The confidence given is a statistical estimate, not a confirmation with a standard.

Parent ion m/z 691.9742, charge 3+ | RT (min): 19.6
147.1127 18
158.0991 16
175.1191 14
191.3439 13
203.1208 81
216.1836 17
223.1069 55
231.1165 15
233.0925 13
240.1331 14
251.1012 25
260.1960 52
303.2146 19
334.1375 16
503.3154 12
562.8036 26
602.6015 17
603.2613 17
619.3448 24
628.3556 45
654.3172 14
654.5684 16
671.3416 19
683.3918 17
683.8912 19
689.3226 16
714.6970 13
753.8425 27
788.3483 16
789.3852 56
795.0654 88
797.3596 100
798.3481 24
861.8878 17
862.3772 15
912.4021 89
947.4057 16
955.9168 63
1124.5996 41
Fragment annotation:
- y1, 147.1127
- y2, 303.2146
- y11^2, 689.3226
- y12^2, 753.8425
- y13^2, 797.3596
- y14^2, 861.8878
- y15^2, 912.4021
- y16^2, 955.9168
- b2, 251.1012
- y13-H2O^2, 788.3483
- y16-NH3^2, 947.4057
- b2-H2O, 233.0925
- b3-H2O, 334.1375
- a2, 223.1069
Proposed peptide: YSTESEDEAC[Carbamidomethyl]LNKEDRK 99%
Mods: carbamidomethylation on C10 | Bond coverage: 8 of 16 | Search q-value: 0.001 | Neutral mass: 2072.901 Da | Residues the ladder does not order: D7-D15

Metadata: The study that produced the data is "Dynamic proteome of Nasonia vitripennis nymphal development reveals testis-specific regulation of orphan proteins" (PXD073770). The sample material stems from Nasonia vitripennis. Digestion protease: trypsin. Spectra from Q Exactive HF.